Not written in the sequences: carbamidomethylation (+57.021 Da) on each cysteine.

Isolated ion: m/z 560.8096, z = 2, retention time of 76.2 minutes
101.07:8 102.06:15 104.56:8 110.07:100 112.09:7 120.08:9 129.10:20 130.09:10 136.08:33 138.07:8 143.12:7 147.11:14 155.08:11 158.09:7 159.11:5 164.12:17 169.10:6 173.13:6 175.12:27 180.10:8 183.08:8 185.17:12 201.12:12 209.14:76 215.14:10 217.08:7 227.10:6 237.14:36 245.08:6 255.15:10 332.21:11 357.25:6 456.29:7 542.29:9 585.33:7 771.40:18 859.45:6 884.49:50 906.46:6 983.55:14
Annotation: {"175.12": "y1 +R", "456.29": "y4 +IAP", "585.33": "y5 +E", "771.40": "y7 +GE", "884.49": "y8 +L", "983.55": "y9 +V", "237.14": "b2 +HV", "158.09": "y1-17", "255.15": "y2-17", "332.21": "b3-18", "209.14": "a2", "169.10": "internal-AP", "102.06": "immonium E", "110.07": "immonium H", "112.09": "immonium R-17"}
Match: HVLGEEIAPR
Estimated confidence: very high, 99%
Alternatives: nothing close
Modifications: none; Chemical formula: C49H81N15O15; Monoisotopic mass: 1119.6037 Da; Error: +0.9 ppm; Intensity explained: 61%; Backbone bonds with an ion: 6 of 9; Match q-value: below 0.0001; Organism: Bordetella bronchiseptica; Order not shown by the fragments: G4-E5, I7-P9

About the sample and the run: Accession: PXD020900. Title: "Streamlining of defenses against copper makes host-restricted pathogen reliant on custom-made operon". organism=Bordetella bronchiseptica. Recorded for this sample: material: cells; medium: Stainer-Scholte medium. The proteins were cleaved with trypsin. Which instrument? Q Exactive.